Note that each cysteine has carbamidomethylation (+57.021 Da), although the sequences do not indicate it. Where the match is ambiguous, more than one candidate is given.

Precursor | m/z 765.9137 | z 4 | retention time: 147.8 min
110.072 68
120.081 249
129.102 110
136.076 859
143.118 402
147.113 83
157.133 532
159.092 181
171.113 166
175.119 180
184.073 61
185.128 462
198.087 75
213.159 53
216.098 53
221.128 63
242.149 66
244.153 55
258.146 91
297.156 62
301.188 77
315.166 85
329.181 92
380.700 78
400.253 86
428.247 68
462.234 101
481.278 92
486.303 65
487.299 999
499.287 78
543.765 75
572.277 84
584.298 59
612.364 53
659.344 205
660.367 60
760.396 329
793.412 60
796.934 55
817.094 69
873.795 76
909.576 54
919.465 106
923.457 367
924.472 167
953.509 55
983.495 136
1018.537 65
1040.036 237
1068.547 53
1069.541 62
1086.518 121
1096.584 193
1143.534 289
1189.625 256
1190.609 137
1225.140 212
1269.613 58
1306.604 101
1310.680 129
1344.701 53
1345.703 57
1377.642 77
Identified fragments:
| m/z | ion |
|---|---|
| 175.119 | y1 |
| 487.299 | y4 |
| 244.153 | y4++ |
| 659.344 | y6 |
| 760.396 | y7 |
| 380.700 | y7++ |
| 923.457 | y8 |
| 462.234 | y8++ |
| 1086.518 | y9 |
| 543.765 | y9++ |
| 1143.534 | y10 |
| 572.277 | y10++ |
| 1306.604 | y11 |
| 1377.642 | y12 |
| 983.495 | y17++ |
| 1040.036 | y18++ |
| 1096.584 | y19++ |
| 1189.625 | y20++ |
| 793.412 | y20+++ |
| 1225.140 | y21++ |
| 817.094 | y21+++ |
| 873.795 | y23+++ |
| 185.128 | b2 |
| 329.181 | b4 |
| 499.287 | b6 |
| 481.278 | b6-H2O |
| 157.133 | a2 |
| 301.188 | a4 |
| 143.118 | GL-CO internal |
| 171.113 | GL internal |
| 198.087 | ASG-H2O internal |
| 213.159 | VL internal |
| 216.098 | ASG internal |
| 242.149 | GLA internal |
| 258.146 | SGL internal |
| 315.166 | SGLG internal |
| 136.076 | immonium Y |
| 159.092 | immonium W |
Best candidate: IASGLGLAWIIGRVLYAYGYYTGDPSKR (almost certain)
Formula: C144H218N36O38; Precursor mass error: +0.8 ppm; Matched intensity: 78%; Protein's organism: Mus musculus; Residues the ladder does not order: I1-A2, S3-G4, G12-Y16, G23-D24, P25-K27

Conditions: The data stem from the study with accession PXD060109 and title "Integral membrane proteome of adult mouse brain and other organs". Organism of origin: Mus musculus. Recorded for this sample: genotype: wild type; material: intestine; extract: integral membrane fraction (carbonate-extracted); time: adult. Proteins were cut into peptides with trypsin.